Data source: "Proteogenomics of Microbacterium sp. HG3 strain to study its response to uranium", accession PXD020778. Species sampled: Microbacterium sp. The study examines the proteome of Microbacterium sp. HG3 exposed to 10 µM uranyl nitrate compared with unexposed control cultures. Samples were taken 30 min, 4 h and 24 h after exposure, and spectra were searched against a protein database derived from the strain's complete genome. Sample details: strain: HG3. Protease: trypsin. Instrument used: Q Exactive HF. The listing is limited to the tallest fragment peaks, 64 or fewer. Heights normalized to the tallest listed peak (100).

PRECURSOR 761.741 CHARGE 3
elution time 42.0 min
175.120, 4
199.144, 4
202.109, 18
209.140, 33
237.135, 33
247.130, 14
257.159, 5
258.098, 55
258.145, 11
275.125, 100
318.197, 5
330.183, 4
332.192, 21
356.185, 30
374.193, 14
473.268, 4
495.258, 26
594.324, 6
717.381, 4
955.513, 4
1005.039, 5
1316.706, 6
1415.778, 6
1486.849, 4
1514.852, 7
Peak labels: [(275.125, "b2"), (237.135, "b4^2+"), (356.185, "b3-H2O"), (495.258, "y4"), (332.192, "y3"), (247.130, "a2"), (374.193, "b3"), (258.145, "y2-NH3"), (594.324, "y5"), (257.159, "y2-H2O"), (473.268, "b4"), (330.183, "int(VVM)"), (199.144, "int(VV)"), (955.513, "y17^2+"), (717.381, "b6")]
Possible peptides:
1) HHVVMLYTDRPGIVAVYGQK | strong, 90%
Mods: none
Chemical formula: C104H163N29O27S
Calculated monoisotopic mass: 2282.1994 Da
Backbone bonds with an ion: 7 of 19
Measured neutral mass: 2282.201 Da